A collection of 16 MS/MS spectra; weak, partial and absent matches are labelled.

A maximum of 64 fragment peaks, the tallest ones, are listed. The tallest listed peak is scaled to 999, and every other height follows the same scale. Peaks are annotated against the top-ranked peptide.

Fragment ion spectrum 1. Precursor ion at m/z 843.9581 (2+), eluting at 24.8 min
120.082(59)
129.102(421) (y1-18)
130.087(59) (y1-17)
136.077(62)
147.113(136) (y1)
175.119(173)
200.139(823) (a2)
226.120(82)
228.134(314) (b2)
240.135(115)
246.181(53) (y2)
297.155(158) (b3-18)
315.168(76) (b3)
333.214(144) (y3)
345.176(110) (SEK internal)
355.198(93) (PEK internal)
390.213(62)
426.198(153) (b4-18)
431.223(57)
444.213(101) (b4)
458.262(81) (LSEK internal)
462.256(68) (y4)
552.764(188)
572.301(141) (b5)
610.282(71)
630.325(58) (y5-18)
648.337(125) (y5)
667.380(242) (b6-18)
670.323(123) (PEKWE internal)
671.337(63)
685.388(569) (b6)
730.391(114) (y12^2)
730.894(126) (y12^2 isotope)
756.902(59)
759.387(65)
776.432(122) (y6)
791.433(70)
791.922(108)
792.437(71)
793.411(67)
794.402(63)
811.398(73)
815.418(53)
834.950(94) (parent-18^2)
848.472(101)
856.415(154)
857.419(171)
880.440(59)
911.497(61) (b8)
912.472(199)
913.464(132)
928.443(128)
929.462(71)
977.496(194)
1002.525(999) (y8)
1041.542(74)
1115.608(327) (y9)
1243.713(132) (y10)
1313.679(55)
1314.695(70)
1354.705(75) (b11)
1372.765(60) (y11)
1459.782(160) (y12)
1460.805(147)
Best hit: (+57.02)-GLSEKLPEKWESVK 0.70; or anything else 0.30
Precursor neutral mass: 1685.902 Da

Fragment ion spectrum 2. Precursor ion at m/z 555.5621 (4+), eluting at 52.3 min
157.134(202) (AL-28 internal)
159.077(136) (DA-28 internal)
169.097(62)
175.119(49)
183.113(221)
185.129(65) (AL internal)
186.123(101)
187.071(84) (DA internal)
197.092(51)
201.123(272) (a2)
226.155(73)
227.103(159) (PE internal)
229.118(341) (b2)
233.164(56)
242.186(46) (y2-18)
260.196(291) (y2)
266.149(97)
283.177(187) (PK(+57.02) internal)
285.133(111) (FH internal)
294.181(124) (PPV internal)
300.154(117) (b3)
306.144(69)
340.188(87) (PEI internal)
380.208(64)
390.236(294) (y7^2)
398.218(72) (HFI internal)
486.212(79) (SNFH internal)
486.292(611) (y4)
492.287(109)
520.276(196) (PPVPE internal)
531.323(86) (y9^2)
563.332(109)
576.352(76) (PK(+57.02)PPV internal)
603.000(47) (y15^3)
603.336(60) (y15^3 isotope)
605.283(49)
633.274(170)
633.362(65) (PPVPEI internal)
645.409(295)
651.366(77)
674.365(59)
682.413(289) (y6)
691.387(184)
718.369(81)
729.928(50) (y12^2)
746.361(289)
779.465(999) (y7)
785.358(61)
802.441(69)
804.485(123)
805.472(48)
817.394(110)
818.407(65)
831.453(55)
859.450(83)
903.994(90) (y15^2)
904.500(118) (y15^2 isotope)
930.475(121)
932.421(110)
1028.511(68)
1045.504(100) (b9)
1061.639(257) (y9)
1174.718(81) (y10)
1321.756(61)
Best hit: LDALSNFHFIPK(+57.02)PPVPEIK 0.75; or anything else 0.25
Precursor neutral mass: 2218.219 Da

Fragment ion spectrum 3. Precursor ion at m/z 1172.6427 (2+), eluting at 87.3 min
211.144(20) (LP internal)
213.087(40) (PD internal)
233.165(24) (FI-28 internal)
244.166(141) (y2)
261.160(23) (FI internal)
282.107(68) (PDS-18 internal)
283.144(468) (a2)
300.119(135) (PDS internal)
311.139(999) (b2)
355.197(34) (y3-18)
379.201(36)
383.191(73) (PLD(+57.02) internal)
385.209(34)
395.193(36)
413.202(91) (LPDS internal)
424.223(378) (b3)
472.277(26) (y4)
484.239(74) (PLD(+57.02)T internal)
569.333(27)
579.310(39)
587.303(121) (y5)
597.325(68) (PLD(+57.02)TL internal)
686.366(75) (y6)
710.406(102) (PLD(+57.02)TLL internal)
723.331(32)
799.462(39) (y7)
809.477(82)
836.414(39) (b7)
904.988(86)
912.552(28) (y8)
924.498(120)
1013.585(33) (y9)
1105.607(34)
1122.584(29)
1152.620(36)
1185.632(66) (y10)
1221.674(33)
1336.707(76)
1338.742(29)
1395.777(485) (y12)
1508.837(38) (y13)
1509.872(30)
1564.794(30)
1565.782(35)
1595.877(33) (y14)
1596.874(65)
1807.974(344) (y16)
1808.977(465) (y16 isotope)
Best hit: YFILPDSLPLD(+57.02)TLLVDVEPK 0.90
Modifications: carbamidomethylation on D11 | Theoretical neutral mass: 2343.2614 Da | Error: +4.0 ppm | Precursor neutral mass: 2343.271 Da

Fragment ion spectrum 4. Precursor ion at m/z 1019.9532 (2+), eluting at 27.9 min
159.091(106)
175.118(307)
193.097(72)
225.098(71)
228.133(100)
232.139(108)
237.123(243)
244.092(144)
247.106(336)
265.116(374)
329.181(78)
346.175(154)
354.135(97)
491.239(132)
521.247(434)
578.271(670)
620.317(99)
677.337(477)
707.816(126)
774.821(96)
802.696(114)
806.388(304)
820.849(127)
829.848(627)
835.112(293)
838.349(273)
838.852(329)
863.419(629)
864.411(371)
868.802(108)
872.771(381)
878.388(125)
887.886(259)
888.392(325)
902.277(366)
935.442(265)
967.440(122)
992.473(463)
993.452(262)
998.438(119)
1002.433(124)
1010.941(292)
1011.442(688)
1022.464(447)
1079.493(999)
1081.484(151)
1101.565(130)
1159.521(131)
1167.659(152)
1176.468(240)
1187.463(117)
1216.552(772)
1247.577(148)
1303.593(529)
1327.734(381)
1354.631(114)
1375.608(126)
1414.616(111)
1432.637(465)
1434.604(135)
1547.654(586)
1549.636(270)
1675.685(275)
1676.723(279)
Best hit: unidentified
Precursor neutral mass: 2037.892 Da

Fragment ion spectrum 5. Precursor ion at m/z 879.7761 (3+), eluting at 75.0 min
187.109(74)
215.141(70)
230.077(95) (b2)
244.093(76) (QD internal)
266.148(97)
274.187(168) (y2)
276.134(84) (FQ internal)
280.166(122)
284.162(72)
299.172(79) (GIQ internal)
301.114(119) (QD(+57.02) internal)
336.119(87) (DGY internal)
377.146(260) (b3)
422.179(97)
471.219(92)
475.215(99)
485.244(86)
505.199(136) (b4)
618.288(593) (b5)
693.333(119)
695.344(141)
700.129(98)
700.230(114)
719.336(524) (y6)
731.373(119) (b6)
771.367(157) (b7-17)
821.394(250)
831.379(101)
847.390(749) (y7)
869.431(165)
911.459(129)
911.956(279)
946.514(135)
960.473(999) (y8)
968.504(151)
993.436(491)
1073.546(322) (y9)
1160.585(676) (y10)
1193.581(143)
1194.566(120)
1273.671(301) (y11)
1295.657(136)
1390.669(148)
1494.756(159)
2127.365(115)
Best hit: NDFQLIGIQDGYLSLLQD(+57.02)SGEVR 0.40; or NDFQLIGIQDGYLSLLQDSGE(+57.02)VR 0.30; or anything else 0.30
Precursor neutral mass: 2636.306 Da

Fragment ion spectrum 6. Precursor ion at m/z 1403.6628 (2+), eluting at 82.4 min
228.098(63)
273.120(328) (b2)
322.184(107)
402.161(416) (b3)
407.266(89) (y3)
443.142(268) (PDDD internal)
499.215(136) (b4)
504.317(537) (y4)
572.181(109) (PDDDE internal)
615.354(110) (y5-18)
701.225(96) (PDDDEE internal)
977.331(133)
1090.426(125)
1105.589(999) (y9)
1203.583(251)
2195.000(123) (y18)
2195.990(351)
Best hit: (+57.02)-SQEPLPDDDEEFELPEFVEPFLK 0.40; or anything else 0.60
Precursor neutral mass: 2805.311 Da

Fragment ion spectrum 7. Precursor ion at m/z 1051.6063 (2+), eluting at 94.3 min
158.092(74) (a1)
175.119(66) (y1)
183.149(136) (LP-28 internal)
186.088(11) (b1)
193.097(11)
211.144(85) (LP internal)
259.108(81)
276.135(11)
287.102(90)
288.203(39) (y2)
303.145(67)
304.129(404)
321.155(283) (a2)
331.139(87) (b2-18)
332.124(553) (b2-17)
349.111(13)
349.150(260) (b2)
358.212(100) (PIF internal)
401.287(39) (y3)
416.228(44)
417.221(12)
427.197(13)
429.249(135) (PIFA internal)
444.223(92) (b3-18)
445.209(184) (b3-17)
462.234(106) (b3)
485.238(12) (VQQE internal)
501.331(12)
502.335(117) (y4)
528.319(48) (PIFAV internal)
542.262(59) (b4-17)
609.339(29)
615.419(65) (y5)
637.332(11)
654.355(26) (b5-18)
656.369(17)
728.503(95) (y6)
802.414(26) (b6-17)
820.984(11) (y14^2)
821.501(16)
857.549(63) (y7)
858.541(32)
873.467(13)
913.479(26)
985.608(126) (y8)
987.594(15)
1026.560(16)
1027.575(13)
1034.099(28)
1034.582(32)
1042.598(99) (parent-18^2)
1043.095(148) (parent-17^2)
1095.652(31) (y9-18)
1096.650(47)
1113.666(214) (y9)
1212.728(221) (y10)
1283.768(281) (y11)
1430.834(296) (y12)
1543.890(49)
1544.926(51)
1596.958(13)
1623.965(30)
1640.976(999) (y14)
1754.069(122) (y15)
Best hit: (+57.02)-QYLPIFAVQQELLTIIR 0.40; or anything else 0.60
Precursor neutral mass: 2101.198 Da

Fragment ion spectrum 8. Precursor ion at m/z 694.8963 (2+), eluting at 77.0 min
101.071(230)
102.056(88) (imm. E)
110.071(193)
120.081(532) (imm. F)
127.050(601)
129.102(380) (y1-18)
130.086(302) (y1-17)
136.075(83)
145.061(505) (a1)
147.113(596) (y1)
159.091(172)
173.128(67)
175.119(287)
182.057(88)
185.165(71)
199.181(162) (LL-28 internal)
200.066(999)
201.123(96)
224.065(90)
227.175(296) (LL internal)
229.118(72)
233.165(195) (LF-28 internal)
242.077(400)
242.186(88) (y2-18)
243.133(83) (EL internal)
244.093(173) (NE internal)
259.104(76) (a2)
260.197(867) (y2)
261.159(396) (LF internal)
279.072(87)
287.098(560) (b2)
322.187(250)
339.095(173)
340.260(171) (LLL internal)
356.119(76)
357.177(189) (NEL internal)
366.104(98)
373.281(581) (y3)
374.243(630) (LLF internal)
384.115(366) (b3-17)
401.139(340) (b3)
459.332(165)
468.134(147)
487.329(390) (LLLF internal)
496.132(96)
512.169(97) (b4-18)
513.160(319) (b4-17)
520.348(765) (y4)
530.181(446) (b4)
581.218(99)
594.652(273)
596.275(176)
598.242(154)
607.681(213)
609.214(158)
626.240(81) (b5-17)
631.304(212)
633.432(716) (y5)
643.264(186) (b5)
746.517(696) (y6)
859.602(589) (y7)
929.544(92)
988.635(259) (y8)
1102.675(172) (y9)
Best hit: D(+57.02)NNELLLFILK 0.45; or (+57.02)-DNNELLLFILK 0.25; or anything else 0.30
Precursor neutral mass: 1387.778 Da

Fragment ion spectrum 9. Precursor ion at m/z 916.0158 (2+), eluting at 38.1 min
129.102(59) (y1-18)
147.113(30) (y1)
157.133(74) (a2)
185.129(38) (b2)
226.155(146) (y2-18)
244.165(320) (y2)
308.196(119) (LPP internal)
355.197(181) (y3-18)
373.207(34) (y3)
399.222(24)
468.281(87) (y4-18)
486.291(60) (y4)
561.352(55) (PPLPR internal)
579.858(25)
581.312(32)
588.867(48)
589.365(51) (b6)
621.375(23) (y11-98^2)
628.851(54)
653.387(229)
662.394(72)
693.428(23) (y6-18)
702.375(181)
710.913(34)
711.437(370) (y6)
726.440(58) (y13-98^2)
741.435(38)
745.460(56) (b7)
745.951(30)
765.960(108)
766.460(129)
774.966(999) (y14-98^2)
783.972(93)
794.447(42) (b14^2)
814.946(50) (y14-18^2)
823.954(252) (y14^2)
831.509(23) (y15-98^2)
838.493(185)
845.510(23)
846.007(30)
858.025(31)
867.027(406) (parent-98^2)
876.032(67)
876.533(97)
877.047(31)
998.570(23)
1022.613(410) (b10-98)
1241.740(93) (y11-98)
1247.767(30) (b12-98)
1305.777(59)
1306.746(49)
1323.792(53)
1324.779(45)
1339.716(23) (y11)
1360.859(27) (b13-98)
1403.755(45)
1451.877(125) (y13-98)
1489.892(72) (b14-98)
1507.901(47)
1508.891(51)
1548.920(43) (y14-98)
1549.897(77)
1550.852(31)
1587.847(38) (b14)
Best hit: ALPPLPRPPT(+79.97)PKLEPK 0.98
Modifications: phosphorylation on T10 | Theoretical neutral mass: 1830.0169 Da | Error: +0.1 ppm | Precursor neutral mass: 1830.017 Da

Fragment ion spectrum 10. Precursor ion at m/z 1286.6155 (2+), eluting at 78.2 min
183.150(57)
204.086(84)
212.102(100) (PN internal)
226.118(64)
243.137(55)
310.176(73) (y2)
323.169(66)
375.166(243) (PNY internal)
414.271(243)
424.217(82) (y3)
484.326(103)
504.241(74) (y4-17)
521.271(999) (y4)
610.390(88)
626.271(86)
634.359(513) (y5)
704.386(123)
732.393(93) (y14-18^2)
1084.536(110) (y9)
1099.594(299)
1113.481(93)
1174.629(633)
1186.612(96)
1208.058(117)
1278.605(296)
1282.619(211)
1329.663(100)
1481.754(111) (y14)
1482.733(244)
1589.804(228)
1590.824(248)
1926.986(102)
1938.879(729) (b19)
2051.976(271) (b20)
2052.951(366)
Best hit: SAC(+57.02)SLESNLEGLAGVLEADLPNYK and a sodium ion in place of a proton (+21.982 Da), position not fixed by the fragments 0.40; or anything else 0.60
Precursor neutral mass: 2571.216 Da

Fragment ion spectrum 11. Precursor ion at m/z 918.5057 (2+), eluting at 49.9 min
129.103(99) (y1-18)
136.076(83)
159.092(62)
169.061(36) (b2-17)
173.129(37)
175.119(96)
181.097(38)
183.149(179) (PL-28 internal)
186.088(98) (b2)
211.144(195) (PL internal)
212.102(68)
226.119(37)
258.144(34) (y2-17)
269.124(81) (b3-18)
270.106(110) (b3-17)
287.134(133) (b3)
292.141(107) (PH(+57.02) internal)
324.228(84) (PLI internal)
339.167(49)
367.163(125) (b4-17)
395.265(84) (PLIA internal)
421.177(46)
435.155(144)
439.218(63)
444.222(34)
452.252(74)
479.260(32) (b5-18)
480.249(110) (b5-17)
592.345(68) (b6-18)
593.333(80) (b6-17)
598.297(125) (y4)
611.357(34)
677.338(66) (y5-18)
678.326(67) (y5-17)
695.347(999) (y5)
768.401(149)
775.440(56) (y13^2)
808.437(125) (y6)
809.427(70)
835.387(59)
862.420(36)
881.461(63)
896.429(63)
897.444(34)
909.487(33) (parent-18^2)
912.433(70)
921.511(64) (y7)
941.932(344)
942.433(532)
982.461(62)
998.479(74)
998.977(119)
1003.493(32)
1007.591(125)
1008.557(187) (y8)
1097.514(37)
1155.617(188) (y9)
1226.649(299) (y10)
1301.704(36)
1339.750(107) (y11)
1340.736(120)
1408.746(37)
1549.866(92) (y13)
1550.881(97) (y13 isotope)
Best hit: QGTPLIAFSLLPH(+57.02)EQK 0.55; or QGTPLIAFSLLPHE(+57.02)QK 0.20; or anything else 0.25
Precursor neutral mass: 1834.997 Da

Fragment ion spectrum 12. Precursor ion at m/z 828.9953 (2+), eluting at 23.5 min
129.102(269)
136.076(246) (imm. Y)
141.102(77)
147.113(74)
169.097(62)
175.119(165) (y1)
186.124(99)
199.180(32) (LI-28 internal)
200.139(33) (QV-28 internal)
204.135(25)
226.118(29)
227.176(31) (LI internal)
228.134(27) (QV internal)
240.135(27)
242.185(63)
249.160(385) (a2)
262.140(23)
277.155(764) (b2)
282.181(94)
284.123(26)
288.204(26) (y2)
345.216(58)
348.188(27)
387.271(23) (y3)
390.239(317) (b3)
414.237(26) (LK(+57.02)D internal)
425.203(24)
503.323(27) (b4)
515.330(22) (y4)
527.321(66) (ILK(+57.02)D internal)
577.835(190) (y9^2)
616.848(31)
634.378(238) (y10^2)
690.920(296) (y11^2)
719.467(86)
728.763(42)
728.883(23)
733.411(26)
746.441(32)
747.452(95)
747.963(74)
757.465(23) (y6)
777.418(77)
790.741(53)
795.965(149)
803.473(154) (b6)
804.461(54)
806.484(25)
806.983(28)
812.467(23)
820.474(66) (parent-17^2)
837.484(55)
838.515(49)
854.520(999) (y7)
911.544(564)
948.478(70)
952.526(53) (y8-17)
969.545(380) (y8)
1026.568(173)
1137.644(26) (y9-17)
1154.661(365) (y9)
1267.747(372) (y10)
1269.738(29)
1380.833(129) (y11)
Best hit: YLILK(+57.02)DPNKQVIR 0.70; or anything else 0.30
Precursor neutral mass: 1655.976 Da

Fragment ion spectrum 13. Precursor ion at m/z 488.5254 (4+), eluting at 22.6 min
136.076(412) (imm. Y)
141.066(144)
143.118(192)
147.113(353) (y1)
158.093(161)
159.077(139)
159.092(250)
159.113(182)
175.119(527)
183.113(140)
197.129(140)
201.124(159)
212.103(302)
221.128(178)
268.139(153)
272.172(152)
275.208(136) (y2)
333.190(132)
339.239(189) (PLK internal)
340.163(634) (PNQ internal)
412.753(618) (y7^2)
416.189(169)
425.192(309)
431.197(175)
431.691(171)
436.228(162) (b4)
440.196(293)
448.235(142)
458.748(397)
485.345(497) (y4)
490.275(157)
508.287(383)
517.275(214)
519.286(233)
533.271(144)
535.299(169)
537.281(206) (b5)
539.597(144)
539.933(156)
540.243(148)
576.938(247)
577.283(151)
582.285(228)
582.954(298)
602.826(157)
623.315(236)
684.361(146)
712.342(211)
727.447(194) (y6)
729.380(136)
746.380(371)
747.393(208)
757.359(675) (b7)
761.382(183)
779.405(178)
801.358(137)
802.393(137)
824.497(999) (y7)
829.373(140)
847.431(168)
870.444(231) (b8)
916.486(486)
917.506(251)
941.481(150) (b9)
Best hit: (+57.02)-AAVHTYGIASVPNQPLKK 0.55; or AAVH(+57.02)TYGIASVPNQPLKK 0.15; or anything else 0.30
Precursor neutral mass: 1950.072 Da

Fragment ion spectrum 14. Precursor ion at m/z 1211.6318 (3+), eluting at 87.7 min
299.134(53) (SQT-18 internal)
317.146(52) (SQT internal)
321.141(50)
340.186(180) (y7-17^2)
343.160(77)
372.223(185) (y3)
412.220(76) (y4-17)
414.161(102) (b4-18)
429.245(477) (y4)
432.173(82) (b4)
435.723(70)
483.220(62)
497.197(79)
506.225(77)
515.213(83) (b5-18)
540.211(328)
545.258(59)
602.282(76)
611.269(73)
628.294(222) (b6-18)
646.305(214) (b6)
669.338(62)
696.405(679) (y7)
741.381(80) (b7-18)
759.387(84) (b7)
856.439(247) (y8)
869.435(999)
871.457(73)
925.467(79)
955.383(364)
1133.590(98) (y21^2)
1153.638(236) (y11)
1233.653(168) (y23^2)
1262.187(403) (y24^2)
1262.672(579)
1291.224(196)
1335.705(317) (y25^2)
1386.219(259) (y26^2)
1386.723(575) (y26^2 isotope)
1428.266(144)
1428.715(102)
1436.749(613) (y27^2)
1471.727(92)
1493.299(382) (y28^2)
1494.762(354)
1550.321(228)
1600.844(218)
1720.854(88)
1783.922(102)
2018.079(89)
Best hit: TDSQTLLTTFGSLEQLIAASREDLALC(+57.02)PGLGPQK at M+2 0.90
Modifications: carbamidomethylation on C27 | Theoretical neutral mass: 3629.8611 Da | Precursor neutral mass: 3631.874 Da (M+2 peak)

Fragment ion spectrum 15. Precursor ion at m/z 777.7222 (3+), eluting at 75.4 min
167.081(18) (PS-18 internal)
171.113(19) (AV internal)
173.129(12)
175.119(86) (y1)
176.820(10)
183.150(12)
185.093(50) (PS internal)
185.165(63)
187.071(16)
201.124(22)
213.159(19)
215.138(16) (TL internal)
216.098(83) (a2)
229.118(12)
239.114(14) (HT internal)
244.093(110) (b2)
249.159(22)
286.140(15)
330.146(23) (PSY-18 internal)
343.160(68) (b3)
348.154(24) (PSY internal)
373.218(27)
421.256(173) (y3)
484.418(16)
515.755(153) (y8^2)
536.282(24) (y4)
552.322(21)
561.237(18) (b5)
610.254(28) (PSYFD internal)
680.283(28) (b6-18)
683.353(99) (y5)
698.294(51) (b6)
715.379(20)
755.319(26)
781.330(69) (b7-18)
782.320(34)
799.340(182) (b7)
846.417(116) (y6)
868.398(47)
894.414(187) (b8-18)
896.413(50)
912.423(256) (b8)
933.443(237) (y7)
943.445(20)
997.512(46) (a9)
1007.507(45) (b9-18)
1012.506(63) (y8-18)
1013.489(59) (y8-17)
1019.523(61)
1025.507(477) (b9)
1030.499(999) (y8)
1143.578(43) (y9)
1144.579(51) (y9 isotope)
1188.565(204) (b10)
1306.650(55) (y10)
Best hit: (+57.02)-DAVMSHTLIYIPSYFDFVR 0.60; or D(+57.02)AVMSHTLIYIPSYFDFVR 0.05; or anything else 0.35
Precursor neutral mass: 2330.145 Da

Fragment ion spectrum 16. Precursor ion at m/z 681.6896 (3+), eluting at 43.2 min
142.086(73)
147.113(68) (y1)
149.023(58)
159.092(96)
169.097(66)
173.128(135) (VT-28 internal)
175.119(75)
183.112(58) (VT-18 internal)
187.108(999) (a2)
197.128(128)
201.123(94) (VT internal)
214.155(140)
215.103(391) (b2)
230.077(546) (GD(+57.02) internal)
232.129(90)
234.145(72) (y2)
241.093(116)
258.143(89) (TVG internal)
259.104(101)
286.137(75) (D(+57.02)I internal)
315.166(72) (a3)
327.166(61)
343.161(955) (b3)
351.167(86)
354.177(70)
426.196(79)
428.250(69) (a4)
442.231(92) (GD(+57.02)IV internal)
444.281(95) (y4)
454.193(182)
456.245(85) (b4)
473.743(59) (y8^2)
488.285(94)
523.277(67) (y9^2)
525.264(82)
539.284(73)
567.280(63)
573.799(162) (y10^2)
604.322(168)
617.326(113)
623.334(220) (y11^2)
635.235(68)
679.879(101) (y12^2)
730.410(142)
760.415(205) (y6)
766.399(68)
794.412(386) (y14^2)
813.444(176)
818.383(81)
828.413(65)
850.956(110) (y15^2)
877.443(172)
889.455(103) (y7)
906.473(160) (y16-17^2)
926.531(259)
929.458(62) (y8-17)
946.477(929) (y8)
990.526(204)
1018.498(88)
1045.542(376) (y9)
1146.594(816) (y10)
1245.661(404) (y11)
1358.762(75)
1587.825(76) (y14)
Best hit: DVQIGD(+57.02)IVTVGEC(+57.02)RPLSK 0.75; or anything else 0.25
Precursor neutral mass: 2042.047 Da

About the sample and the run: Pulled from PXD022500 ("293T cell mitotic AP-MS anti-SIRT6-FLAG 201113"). Biological source: Homo sapiens. Recorded for this sample: strain: HEK293T; material: cells; treatment: paclitaxel (mitotic arrest); time: mitosis; medium: DMEM with 10% fetal bovine serum; extract: anti-FLAG immunoprecipitation, in-gel digest. Protease used: trypsin. MS/MS on Q Exactive HF, fragmentation by HCD.